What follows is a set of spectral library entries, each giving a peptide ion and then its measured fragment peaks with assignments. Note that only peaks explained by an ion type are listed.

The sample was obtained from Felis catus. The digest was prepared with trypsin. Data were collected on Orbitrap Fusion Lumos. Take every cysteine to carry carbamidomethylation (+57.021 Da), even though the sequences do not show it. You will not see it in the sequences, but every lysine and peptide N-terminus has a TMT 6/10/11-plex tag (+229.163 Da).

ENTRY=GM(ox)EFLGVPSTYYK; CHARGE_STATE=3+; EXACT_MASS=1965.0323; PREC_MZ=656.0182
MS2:
102.055 190 = imm E
120.081 407 = imm F
136.075 444 = imm Y
230.170 740 = intact tag
376.276 999 = y1
494.274 139 = y6²⁺
539.339 559 = y2
563.270 311 = b3
702.404 350 = y3
710.335 230 = b4
803.446 333 = y4
816.445 494 = b6-CH4SO
880.444 972 = b6
890.483 271 = y5
915.514 219 = b7-CH4SO
951.516 243 = a7
979.515 471 = b7
987.536 430 = y6
END
Reliability: 0.99